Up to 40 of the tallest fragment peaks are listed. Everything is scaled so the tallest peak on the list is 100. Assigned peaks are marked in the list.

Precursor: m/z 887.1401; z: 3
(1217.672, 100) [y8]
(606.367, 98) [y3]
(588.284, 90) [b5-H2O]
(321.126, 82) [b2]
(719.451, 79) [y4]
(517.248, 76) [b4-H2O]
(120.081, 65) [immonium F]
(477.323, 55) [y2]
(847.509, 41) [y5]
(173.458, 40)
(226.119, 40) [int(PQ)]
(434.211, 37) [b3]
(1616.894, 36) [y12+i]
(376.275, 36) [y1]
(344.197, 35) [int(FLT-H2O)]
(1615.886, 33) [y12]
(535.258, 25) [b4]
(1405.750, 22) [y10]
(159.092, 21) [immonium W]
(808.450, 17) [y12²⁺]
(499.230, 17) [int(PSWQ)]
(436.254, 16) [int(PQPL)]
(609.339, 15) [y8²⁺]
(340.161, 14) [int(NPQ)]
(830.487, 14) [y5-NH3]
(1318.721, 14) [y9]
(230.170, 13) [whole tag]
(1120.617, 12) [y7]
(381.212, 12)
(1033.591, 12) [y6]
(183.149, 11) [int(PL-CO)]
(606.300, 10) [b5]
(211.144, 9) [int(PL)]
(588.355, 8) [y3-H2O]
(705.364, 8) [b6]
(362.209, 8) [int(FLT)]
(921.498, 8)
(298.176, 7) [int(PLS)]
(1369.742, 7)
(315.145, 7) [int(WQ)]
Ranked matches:
1) (+42.01)-MFLTAVNPQPLSTPSWQIETK(+229.16) | 99%
Mods: acetylation on the N-terminus and a TMT 6/10/11-plex tag on K21
Molecular formula: C119[13C]4H192N27[15N]O35S
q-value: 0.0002
Source protein: Cilia- and flagella-associated protein 107 (CFAP107, Q8N1D5)
Taxon: Homo sapiens
Residues whose order the peaks leave open: M1-F2, N7-Q9, P10-L11

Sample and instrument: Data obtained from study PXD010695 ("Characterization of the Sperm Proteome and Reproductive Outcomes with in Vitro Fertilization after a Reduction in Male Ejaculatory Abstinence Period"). Sample species: Homo sapiens. Experimental condition: material: sperm from semen; clinical group: normal. The digest was prepared with trypsin. MS2 spectra: HCD, acquired on Orbitrap Fusion.